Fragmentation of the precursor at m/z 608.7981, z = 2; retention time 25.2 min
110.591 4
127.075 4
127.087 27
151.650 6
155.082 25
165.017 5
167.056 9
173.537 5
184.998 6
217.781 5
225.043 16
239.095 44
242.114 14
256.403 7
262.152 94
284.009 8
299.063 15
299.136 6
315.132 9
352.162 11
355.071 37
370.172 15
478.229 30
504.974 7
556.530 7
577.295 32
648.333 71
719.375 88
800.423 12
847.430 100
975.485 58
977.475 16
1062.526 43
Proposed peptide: GPSGAQAAVTDSR 99%
Molecular formula: C48H81N17O20 | Intensity explained: 74% | Bond coverage: 9 of 12 | From protein: Protocadherin alpha-C2 (PCDHAC2, Q9Y5I4) | Position in protein: 818-830 | Precursor neutral mass: 1215.582 Da
Explained peaks: y2 +SR 262.152, y4 +TD 478.229, y5 +V 577.295, y6 +A 648.333, y7 +A 719.375, y8 +Q 847.430, y10 +GA 975.485, y11 +S 1062.526, b2 +GP 155.082, b3 +S 242.114, b4 +G 299.136, b5 +A 370.172, b5-H2O 352.162, a2 127.087

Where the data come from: Species of origin: Homo sapiens. The fragmentation method was HCD.